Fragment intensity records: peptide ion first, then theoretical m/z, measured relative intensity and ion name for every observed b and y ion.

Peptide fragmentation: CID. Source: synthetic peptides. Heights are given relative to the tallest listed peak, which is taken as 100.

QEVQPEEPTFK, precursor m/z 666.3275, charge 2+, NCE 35
258.108	3	b2
294.181	1	y2
357.177	10	b3
395.229	1	y3
424.213	1	y7 2+
485.235	10	b4
488.243	3	y8 2+
492.282	10	y4
537.777	2	y9 2+
582.288	1	b5
602.298	1	y10 2+
621.324	4	y5
711.331	1	b6
750.367	1	y6
840.373	4	b7
847.420	100	y7
975.478	9	y8
1038.474	1	b9
1074.547	8	y9
1185.542	1	b10
1203.589	1	y10

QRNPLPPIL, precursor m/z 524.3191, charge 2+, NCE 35
245.186	1	y2
285.167	1	b2
342.239	4	y3
353.703	2	b6 2+
399.210	1	b3
402.230	3	b7 2+
439.292	100	y4
458.772	52	b8 2+
460.290	1	y8 2+
496.263	2	b4
552.376	1	y5
609.347	89	b5
649.428	1	y6
706.399	4	b6
763.471	1	y7
803.452	1	b7
916.536	1	b8
919.572	1	y8

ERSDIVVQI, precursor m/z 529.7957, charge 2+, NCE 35
260.160	26	y2
286.151	1	b2
301.151	1	b5 2+
350.685	1	b6 2+
359.229	20	y3
373.183	1	b3
400.219	34	b7 2+
458.297	7	y4
464.248	100	b8 2+
465.274	1	y8 2+
488.210	1	b4
571.381	1	y5
601.294	11	b5
686.408	1	y6
700.362	43	b6
773.440	1	y7
799.431	67	b7
927.489	15	b8
929.541	1	y8

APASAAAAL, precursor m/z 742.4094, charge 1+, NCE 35
240.134	2	b3
274.176	1	y3
327.166	6	b4
345.213	1	y4
398.203	15	b5
416.250	1	y5
469.241	32	b6
503.282	3	y6
540.278	72	b7
574.320	1	y7
611.315	100	b8
671.372	1	y8

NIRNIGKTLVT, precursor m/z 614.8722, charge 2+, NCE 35
219.134	2	y2
228.134	3	b2
281.184	1	y5 2+
306.185	1	b5 2+
332.218	1	y3
334.696	1	b6 2+
366.237	1	y7 2+
384.235	6	b3
398.743	5	b7 2+
423.258	1	y8 2+
433.266	3	y4
449.267	7	b8 2+
498.278	19	b4
501.309	2	y9 2+
505.809	16	b9 2+
555.343	100	b10 2+
557.851	2	y10 2+
561.361	4	y5
611.362	1	b5
618.382	1	y6
668.384	15	b6
731.466	2	y7
796.479	21	b7
845.509	1	y8
897.526	3	b8
1001.610	2	y9
1010.611	3	b9
1109.679	2	b10
1114.694	1	y10

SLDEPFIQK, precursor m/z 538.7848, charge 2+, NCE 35
201.123	25	b2
268.166	1	y4 2+
275.171	8	y2
316.150	13	b3
381.213	3	y6 2+
388.255	5	y3
438.727	10	y7 2+
445.193	24	b4
495.269	10	y8 2+
542.246	1	b5
632.377	55	y5
689.314	5	b6
761.419	19	y6
802.398	11	b7
876.446	100	y7
930.457	24	b8

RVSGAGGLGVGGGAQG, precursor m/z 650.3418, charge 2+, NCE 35
204.098	7	y2
256.177	4	b2
275.135	3	y3
332.156	2	y4
343.209	6	b3
349.701	1	b8 2+
378.212	1	b9 2+
389.178	6	y5
400.230	2	b4
427.746	5	b10 2+
446.199	40	y6
456.257	2	b11 2+
471.267	18	b5
484.767	2	b12 2+
513.278	15	b13 2+
528.289	12	b6
545.268	15	y7
548.797	29	b14 2+
585.310	13	b7
602.289	32	y8
612.826	92	b15 2+
698.394	50	b8
715.373	5	y9
755.416	15	b9
772.395	6	y10
829.416	14	y11
854.484	100	b10
900.453	2	y12
911.506	19	b11
957.475	6	y13
968.527	12	b12
1025.549	10	b13
1044.507	7	y14
1096.586	37	b14
1143.575	1	y15
1224.644	1	b15